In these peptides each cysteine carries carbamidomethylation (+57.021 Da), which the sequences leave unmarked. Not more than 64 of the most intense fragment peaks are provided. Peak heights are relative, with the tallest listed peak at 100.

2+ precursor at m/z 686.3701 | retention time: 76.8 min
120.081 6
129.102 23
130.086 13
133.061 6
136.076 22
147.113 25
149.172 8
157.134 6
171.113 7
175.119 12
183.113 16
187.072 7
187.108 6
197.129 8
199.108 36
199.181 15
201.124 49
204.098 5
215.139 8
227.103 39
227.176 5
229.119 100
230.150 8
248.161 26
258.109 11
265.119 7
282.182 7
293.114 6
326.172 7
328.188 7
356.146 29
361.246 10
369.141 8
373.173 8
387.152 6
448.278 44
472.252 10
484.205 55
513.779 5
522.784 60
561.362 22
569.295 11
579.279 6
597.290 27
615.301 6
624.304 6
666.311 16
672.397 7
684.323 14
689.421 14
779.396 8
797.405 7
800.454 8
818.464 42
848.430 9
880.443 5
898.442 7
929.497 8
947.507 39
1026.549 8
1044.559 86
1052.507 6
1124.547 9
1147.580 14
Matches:
* LDVPEEQISLTK, 99%
Chemical formula: C60H102N14O22; Theoretical neutral mass: 1370.7293 Da; Explained intensity: 76%; Bond coverage: 10 of 11; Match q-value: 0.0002; Protein: DNA-directed RNA polymerase subunit beta (rpoB, Q8RHI6); Organism: Fusobacterium nucleatum; Measured neutral mass: 1370.726 Da
Peaks accounted for: y1-H2O = 129.102 | y1-NH3 = 130.086 | y1 = 147.113 | internal VP = 197.129 | internal PE-CO = 199.108 | a2 = 201.124 | internal LT = 215.139 | internal PE = 227.103 | b2 = 229.119 | y2-H2O = 230.150 | y2 = 248.161 | internal EQ = 258.109 | internal VPE = 326.172 | b3 = 328.188 | internal PEE = 356.146 | y3 = 361.246 | internal EEQ-H2O = 369.141 | internal EEQ = 387.152 | y4 = 448.278 | internal PEEQ = 484.205 | y9-H2O++ = 513.779 | y9++ = 522.784 | y5 = 561.362 | internal PEEQI = 597.290 | y6-NH3 = 672.397 | internal PEEQIS = 684.323 | y6 = 689.421 | y7-H2O = 800.454 | y7 = 818.464 | y8-H2O = 929.497 | y8 = 947.507 | y9-H2O = 1026.549 | y9 = 1044.559

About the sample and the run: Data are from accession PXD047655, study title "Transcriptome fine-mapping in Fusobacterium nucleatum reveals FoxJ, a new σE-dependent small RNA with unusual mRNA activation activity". The specimen is from Fusobacterium nucleatum subsp. nucleatum ATCC 23726. Experimental condition: strain: ATCC 23726; material: cells; genome: NZ_CP028109.1. For digestion, trypsin was used. The spectra come from Orbitrap Fusion, and fragmentation was by HCD.